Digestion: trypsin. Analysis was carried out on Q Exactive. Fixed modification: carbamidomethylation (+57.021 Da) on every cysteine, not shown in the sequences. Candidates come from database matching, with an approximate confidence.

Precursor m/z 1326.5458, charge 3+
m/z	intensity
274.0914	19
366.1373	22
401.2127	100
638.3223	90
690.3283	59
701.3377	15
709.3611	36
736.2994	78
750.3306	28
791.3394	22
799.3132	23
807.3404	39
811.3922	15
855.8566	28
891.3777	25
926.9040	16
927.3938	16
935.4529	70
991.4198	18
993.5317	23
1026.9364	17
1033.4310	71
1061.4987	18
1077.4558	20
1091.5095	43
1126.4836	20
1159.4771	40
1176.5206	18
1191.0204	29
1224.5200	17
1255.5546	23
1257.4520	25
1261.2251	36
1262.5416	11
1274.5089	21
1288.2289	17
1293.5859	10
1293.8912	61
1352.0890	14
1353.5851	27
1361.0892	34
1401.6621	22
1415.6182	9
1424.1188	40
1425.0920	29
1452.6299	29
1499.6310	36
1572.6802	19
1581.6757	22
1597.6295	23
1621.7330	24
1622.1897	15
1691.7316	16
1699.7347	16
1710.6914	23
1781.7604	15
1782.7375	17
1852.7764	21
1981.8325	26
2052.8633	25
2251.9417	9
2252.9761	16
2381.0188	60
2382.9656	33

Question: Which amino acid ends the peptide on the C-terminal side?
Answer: Arginine, written R.

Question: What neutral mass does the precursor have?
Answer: The value is 3976.616 Da, the product of (m/z − 1.00728) and 3.

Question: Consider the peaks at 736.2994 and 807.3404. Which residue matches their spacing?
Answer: Subtraction gives 71.0410, which matches the residue mass of alanine (A) (71.0371).

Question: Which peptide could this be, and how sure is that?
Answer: RPSPHDEEEFEVEEAAEAQAEPKDGS(ph)PEAPAS(ph)PER, very strong

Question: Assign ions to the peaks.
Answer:
- y(3), 401.2127
- y(6)-H3PO4, 638.3223
- b(6), 690.3283
- y(7)-H3PO4, 709.3611
- y(6), 736.2994
- y(14)-H3PO4^2+, 750.3306
- b(13)^2+, 791.3394
- y(14)^2+, 799.3132
- y(7), 807.3404
- b(14)^2+, 855.8566
- b(15)^2+, 891.3777
- b(16)^2+, 926.9040
- y(9)-H3PO4, 935.4529
- b(17)^2+, 991.4198
- b(18)^2+, 1026.9364
- y(9), 1033.4310
- b(9), 1077.4558
- b(20)^2+, 1126.4836
- y(11)-H3PO4, 1159.4771
- b(21)^2+, 1191.0204
- b(10), 1224.5200
- y(11), 1257.4520
- y(12)-H3PO4, 1274.5089
- p-H3PO4^3+, 1293.8912
- b(24)-H2O^2+, 1352.0890
- b(24)^2+, 1361.0892
- b(26)-H3PO4^2+, 1424.1188
- b(12), 1452.6299
- y(14)-H3PO4, 1499.6310
- b(29)-H3PO4^2+, 1572.6802
- b(13), 1581.6757
- y(14), 1597.6295
- y(16)-H3PO4, 1699.7347
- b(15), 1781.7604
- b(16), 1852.7764
- b(17), 1981.8325
- b(18), 2052.8633
- b(20), 2251.9417
- b(21), 2381.0188